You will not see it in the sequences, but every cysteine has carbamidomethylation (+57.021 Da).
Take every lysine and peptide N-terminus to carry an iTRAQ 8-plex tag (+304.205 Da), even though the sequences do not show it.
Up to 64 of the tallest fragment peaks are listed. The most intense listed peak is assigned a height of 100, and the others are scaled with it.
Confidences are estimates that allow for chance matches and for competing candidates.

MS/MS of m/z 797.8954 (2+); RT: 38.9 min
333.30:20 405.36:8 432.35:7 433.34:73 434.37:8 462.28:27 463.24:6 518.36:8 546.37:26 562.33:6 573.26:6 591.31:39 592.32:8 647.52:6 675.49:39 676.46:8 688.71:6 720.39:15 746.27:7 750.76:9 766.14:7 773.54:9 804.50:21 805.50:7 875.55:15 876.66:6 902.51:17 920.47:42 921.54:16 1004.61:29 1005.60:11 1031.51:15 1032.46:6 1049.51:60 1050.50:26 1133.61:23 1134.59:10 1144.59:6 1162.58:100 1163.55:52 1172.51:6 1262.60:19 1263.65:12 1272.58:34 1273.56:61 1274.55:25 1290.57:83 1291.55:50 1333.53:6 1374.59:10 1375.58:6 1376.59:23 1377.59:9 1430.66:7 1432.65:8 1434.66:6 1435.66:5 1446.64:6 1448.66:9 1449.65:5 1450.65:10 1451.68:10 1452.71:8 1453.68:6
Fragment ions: 333.30 is y3, 405.36 is a1, 433.34 is b1, 434.37 is b1 iso1, 462.28 is y4, 463.24 is y4 iso1, 518.36 is a2, 546.37 is b2, 573.26 is y5-18, 591.31 is y5, 592.32 is y5 iso1, 647.52 is a3, 675.49 is b3, 676.46 is b3 iso1, 720.39 is y6, 804.50 is b4, 805.50 is b4 iso1, 875.55 is b5, 876.66 is b5 iso1, 902.51 is y8-18, 920.47 is y8, 921.54 is y8 iso1, 1004.61 is b6, 1005.60 is b6 iso1, 1031.51 is y9-18, 1049.51 is y9, 1050.50 is y9 iso1, 1133.61 is b7, 1134.59 is b7 iso1, 1144.59 is y10-18, 1162.58 is y10, 1163.55 is y10 iso1, 1262.60 is b8, 1263.65 is b8 iso1
Possible identities:
1. QLEEAEEEASR, 0.99
Elemental formula: C58[13C]7H107N18[15N]O27; Theoretical neutral mass: 1593.7789 Da; Error: -1.7 ppm; Backbone bonds with an ion: 8 of 10; Protein match: Myosin heavy chain 14 (Myh14, A0A8I6A9A3); Residues: 1947-1957; Residues the ladder does not order: A9-R11

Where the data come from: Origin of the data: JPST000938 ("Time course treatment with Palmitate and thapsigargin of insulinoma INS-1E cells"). Sample source (organism): Rattus rattus. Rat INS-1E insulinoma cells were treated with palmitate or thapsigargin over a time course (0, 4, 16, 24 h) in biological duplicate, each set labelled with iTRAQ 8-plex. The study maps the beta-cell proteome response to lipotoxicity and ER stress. Conditions of this sample: material: INS-1E insulinoma cells; strain: INS-1E. The protein sample was treated with trypsin for digestion. The spectra come from LTQ Orbitrap Velos, and fragmentation was by CID. Fragment tolerance: 0.5 m/z.